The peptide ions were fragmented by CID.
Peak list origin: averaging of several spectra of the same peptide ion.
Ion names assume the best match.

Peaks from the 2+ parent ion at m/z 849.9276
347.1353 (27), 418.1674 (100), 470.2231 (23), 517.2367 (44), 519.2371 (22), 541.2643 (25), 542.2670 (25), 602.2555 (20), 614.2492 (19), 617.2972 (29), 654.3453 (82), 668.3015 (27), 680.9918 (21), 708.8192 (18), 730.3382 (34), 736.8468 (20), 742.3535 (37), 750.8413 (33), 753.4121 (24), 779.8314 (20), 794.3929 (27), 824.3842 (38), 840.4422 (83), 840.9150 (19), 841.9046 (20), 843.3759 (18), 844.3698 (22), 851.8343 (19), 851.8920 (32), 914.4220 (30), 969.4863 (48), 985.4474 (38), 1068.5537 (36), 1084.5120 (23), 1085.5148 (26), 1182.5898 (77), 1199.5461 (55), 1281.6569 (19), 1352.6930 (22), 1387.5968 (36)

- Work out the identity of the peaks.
  y4 470.2231, y5 +A 541.2643, y6 +I 654.3453, y7 +V 753.4121, y8 +S 840.4422, y9 +E 969.4863, y10 +V 1068.5537, y11 +N 1182.5898, y12 +V 1281.6569, y13 +A 1352.6930, b3 +NTM 347.1353, b4 +A 418.1674, b5 +V 517.2367, b7 +NV 730.3382, b6-NH3 614.2492, precursor-H2O^2 840.9150

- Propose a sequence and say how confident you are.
  NTMAVNVESVIASINH (confidence 99%)

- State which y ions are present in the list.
  y4, y5, y6, y7, y8, y9, y10, y11, y12 and y13.

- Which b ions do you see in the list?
  b3, b4, b5 and b7.